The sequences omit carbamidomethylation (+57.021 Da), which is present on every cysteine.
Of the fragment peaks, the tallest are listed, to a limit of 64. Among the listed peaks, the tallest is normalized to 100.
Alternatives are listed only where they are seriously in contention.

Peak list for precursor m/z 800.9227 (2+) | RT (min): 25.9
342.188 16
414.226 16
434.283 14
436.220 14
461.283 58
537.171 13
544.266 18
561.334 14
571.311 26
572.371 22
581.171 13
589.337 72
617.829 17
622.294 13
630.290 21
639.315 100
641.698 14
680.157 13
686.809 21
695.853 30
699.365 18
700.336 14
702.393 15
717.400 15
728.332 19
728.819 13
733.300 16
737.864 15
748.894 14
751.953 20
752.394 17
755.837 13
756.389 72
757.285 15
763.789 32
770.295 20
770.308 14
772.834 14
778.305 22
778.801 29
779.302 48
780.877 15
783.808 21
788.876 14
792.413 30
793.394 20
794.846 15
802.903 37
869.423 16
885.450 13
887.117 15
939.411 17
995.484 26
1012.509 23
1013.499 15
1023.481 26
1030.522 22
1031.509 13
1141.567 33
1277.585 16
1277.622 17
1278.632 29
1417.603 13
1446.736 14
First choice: PLLHQQQGQGPLER, 99%
Formula: C69H113N23O21 | Theoretical neutral mass: 1599.8481 Da | Backbone bonds with an ion: 9 of 13 | Observed mass: 1599.831 Da | Peptide ends: one end was not made by the enzyme
Ion assignments: 414.226 -> b7-H2O^2 | 461.283 -> b4 | 571.311 -> y5 | 589.337 -> b5 | 639.315 -> y11^2 | 695.853 -> y12^2 | 699.365 -> y6 | 717.400 -> b6 | 752.394 -> y13^2 | 756.389 -> y7 | 792.413 -> precursor-NH3^2 | 885.450 -> b8-NH3 | 995.484 -> y9-NH3 | 1012.509 -> y9 | 1013.499 -> b9-NH3 | 1030.522 -> b9 | 1277.622 -> y11

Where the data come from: Washed sperm were sonicated in lysis buffer, and protein was quantified by BCA and digested with trypsin. Peptides were separated on a 25 cm C18 column with a nanoElute UHPLC and analysed label-free on a timsTOF Pro in PASEF mode. Conditions of this sample: organism: Macaca fascicularis; material: sperm. Digestion was done with trypsin. Instrument for these spectra: timsTOF Pro.